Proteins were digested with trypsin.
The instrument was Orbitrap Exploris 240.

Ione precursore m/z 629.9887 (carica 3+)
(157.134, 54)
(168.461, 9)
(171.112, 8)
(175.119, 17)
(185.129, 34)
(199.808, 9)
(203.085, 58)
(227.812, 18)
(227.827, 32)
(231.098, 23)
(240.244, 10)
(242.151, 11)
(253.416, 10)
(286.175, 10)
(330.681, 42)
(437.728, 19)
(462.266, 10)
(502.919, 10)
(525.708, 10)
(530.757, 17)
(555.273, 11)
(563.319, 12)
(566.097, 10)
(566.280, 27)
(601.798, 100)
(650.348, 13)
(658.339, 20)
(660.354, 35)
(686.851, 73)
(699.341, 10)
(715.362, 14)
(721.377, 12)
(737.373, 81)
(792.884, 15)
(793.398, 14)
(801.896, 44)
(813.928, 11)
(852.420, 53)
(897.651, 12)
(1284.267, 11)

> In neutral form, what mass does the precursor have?
It is 1886.944 Da, since (m/z − 1.00728) × 3 gives that value.

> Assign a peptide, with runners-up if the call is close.
ALTETGIAAADVDGTGRGGR
Certainty: 0.99
Not ruled out: none close

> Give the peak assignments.
a2 at 157.134; internal-GI at 171.112; y1 at 175.119; b2 at 185.129; internal-TE at 231.098; internal-GIA at 242.151; b3 at 286.175; y7²⁺ at 330.681; y9²⁺ at 437.728; y11²⁺ at 530.757; b6-H2O at 555.273; y12²⁺ at 566.280; y13²⁺ at 601.798; y14²⁺ at 658.339; y7 at 660.354; y15²⁺ at 686.851; y16²⁺ at 737.373; y17-H2O²⁺ at 792.884; y17²⁺ at 801.896; y18²⁺ at 852.420

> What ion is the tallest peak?
Peak m/z 601.798 -> y13²⁺: the last 13 residues (AAADVDGTGRGGR), charge 2+.